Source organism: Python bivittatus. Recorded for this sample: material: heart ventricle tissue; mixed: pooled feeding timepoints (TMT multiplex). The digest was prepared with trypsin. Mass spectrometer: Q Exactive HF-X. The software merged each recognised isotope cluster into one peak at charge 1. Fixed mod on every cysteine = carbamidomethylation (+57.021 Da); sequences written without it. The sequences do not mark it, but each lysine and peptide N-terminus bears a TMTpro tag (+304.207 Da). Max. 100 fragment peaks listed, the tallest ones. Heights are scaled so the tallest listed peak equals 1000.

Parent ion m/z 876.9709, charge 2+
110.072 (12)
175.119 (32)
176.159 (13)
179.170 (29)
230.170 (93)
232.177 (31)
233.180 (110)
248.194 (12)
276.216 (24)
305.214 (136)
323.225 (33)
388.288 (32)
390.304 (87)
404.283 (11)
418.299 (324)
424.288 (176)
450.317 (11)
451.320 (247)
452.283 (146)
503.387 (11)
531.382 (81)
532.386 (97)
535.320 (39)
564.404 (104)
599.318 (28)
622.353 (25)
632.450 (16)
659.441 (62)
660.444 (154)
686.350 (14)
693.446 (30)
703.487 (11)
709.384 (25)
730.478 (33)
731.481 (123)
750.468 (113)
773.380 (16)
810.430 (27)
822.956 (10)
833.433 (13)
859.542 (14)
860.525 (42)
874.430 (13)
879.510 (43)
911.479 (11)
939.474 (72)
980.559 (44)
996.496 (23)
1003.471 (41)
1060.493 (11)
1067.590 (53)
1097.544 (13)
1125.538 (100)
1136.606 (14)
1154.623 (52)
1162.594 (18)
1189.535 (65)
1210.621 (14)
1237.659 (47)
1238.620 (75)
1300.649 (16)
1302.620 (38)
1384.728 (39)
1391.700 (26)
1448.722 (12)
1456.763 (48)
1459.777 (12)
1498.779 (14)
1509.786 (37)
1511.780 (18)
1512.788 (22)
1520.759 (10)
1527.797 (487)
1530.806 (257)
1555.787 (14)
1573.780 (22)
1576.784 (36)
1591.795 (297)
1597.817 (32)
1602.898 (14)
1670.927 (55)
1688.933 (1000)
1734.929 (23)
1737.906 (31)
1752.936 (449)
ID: FM(+15.99)SSTEGEIK
Assignment confidence: very strong, 99%
Chemical formula: C64[13C]14H127N13[15N]4O25S
Monoisotopic mass: 1751.9261 Da
Mass error: +0.7 ppm
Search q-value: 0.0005
Taxon: Python bivittatus
Stretches of unproven order: none
Labelled peaks: 1752.936 is precursor; 451.320 is y1; 424.288 is a1; 452.283 is b1; 305.214 is whole tag; 750.468 is y4; 564.404 is y2; 1125.538 is b8-CH4SO; 1238.620 is b9-CH4SO; 939.474 is b6-CH4SO; 1189.535 is b8; 1067.590 is y7; 1154.623 is y8; 1237.659 is y9-CH4SO; 980.559 is y6; 879.510 is y5; 1003.471 is b6; 535.320 is b2-CH4SO; 1302.620 is b9; 693.446 is y3; 599.318 is b2; 810.430 is b5-CH4SO; 622.353 is b3-CH4SO; 709.384 is b4-CH4SO; 996.496 is b7-CH4SO; 773.380 is b4; 686.350 is b3; 1136.606 is y8-H2O; 874.430 is b5; 1060.493 is b7